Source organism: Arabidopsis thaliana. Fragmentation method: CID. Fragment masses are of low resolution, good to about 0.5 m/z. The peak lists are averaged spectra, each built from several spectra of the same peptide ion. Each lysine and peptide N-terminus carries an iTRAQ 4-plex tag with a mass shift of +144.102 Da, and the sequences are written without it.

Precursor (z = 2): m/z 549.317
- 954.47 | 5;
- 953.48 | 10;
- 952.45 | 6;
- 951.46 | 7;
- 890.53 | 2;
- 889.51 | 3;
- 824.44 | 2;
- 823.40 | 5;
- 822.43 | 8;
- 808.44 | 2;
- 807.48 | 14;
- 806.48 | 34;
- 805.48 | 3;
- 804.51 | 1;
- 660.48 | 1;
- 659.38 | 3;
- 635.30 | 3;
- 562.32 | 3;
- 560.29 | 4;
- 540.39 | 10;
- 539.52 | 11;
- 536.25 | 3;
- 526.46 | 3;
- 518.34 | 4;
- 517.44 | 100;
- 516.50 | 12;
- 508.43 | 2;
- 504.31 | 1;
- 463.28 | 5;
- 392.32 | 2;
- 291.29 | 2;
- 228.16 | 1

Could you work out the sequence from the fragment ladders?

Precursor neutral mass is 1096.619 Da (m/z 549.317, charge state 2+).

With water plus a proton (19.018) as the starting point, the y ladder from the C-terminus reads:
y1 291.29: +272.27 = K(+144.10)
y2 392.32: +101.03 = T
y3 463.28: +70.96 = A
y4 562.32: +99.04 = V
y6 806.48: +244.16 = a gap consistent with D + E, or F + P, or L/I + M, or M(+15.99) + P
From the final y ion to the full peptide (MH+): 291.15 = maybe F, or M(+15.99), after taking off the terminal +144.10

b series, N-terminal residue first, counted from a proton (1.007):
b? 536.25: +535.24 = residues not identified by this step
b? 635.30: +99.05 = V
From the final b ion to the whole peptide (MH+ minus water): 444.32 = residues not identified by this step

From these steps alone: [gap 291.15][gap 244.16]VATK.

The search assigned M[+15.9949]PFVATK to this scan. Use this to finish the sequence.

- [+144.1021]-M[+15.9949]: calculated 291.137, observed 291.15
- PF: calculated 244.121, observed 244.16
Peptide mass: 1096.619 Da (calculated).

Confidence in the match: near certain, 99%
Peak identities:
| m/z | ion |
|---|---|
| 291.29 | y1+ |
| 392.32 | y2+ |
| 463.28 | y3+ |
| 562.32 | y4+ |
| 806.48 | y6+ |
| 536.25 | b3+ |
| 635.30 | b4+ |